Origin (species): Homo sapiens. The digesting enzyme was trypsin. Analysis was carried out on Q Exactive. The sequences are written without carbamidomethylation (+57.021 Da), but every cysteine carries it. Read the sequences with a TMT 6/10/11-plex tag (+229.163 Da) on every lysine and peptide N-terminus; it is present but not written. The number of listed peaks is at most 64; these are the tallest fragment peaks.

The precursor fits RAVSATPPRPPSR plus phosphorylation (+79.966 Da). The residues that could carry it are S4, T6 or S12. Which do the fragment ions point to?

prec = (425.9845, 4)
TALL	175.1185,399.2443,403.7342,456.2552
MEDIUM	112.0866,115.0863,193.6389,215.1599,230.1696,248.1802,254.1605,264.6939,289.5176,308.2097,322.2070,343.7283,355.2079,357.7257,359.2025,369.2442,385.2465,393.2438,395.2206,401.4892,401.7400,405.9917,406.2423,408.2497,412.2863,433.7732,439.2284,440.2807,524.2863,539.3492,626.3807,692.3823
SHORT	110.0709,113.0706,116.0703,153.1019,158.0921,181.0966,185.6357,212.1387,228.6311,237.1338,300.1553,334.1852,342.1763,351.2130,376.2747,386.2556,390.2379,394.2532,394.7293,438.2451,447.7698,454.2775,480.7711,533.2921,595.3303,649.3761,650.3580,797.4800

Putting the modification on T6 matches b4^2+ at 322.2070 and b5^2+ at 357.7257; putting it on S4 does not. What is seen for y3 at 359.2025, y7^2+ at 403.7342 and y4 at 456.2552 fits T6 and does not fit S12. The site is T6, and the peptide is written RAVSAT[+79.9663]PPRPPSR.

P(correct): 0.99
Identified fragments: 112.0866 (R-NH3 immonium), 158.0921 (y1-NH3), 175.1185 (y1), 193.6389 (b1^2+), 228.6311 (y4^2+), 230.1696 (cleaved tag), 254.1605 (internal PR), 322.2070 (b4^2+), 342.1763 (y3-NH3), 351.2130 (internal PPR), 355.2079 (y6^2+), 357.7257 (b5^2+), 359.2025 (y3), 394.7293 (y7-H2O^2+), 395.2206 (y7-NH3^2+), 399.2443 (b6-H3PO4^2+), 401.4892 (precursor-H3PO4^4+), 401.7400 (precursor-H3PO4^4+ 13C), 403.7342 (y7^2+), 438.2451 (y4-H2O), 440.2807 (b2-NH3), 447.7698 (b7-H3PO4^2+), 456.2552 (y4), 480.7711 (y9-H3PO4^2+), 524.2863 (y10-H3PO4^2+), 539.3492 (b3-NH3), 595.3303 (y5-NH3), 626.3807 (b4-NH3), 692.3823 (y6-NH3), 797.4800 (b6-H3PO4)